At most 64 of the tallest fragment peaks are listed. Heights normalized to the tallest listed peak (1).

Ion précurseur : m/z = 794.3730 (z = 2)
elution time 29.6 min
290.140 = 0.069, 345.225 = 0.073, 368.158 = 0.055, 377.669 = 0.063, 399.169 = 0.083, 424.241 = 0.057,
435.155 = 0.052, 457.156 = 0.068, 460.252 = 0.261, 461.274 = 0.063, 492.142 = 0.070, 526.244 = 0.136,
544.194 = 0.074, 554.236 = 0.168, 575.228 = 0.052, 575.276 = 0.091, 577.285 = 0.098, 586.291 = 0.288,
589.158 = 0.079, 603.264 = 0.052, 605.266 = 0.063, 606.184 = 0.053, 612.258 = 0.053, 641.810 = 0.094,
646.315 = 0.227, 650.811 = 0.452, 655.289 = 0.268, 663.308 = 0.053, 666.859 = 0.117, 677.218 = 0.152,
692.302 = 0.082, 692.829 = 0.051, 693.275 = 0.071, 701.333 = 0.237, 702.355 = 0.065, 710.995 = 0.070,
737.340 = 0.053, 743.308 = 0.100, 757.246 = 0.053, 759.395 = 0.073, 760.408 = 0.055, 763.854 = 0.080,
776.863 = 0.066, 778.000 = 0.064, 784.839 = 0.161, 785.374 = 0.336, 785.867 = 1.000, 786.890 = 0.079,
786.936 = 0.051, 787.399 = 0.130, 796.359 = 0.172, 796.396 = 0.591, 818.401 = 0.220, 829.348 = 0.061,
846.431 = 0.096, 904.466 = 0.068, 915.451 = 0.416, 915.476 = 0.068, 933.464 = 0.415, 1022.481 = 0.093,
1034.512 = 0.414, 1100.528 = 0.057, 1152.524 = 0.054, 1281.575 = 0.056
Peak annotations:
m/z 759.395: y7
m/z 846.431: y8
m/z 933.464: y9
m/z 1034.512: y10
m/z 586.291: y11^2
m/z 650.811: y12^2
m/z 701.333: y13^2
m/z 554.236: b4
m/z 655.289: b5
m/z 829.348: b7
m/z 915.451: y9-H2O
m/z 577.285: y11-H2O^2
m/z 641.810: y12-H2O^2
m/z 399.169: b3-H2O
m/z 526.244: a4
m/z 785.374: p-H2O^2
m/z 785.867: p-NH3^2
m/z 368.158: int(TEH)
Rank 1: WTEHTSSVADDALR
Posterior probability: 99%
Modifications: none
Bonds covered: 7 of 13
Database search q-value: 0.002

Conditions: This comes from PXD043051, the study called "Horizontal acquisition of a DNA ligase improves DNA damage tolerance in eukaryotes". Source organism: Adineta vaga. Recorded for this sample: material: whole animal soluble protein extract. Proteins were subjected to digestion with trypsin. Acquisition instrument: timsTOF Pro.